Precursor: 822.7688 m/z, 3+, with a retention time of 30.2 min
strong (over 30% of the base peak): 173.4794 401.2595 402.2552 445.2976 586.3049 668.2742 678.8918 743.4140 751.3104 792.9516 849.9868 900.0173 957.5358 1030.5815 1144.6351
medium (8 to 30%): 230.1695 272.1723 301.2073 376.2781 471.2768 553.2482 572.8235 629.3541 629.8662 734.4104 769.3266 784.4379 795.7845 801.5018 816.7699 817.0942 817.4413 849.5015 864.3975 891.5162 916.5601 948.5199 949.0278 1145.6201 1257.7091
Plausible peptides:
- (+229.16)-ATC(+47.98)DTIVEVLNGGDATK(+229.16)PR	90%
Modifications: a TMT 6/10/11-plex tag on the N-terminus, trioxidation on C3 and a TMT 6/10/11-plex tag on K17
Formula: C97[13C]8H178N26[15N]2O37S
Error: +0.3 ppm
Bond coverage: 13 of 18
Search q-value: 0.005
Residues whose order the peaks leave open: G12-D14, A15-K17, P18-R19
Peak annotations: 272.1723 y2; 801.5018 y5; 401.2595 y5²⁺; 1030.5815 y8; 1144.6351 y9; 572.8235 y9²⁺; 1257.7091 y10; 629.3541 y10²⁺; 678.8918 y11²⁺; 743.4140 y12²⁺; 792.9516 y13²⁺; 849.5015 y14²⁺; 900.0173 y15²⁺; 957.5358 y16²⁺; 301.2073 b1; 402.2552 b2; 553.2482 b3; 668.2742 b4; 769.3266 b5; 734.4104 y12-H2O²⁺; 784.4379 y13-NH3²⁺; 891.5162 y15-NH3²⁺; 948.5199 y16-H2O²⁺; 949.0278 y16-NH3²⁺; 751.3104 b5-H2O; 864.3975 b6-H2O; 816.7699 precursor-H2O³⁺; 817.0942 precursor-NH3³⁺; 230.1695 intact tag

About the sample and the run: Species of origin: Chlamydomonas reinhardtii. Conditions of this sample: material: extracellular vesicles from culture medium. Digest: trypsin. The mass spectrometer used was Orbitrap Fusion, with HCD as the fragmentation method.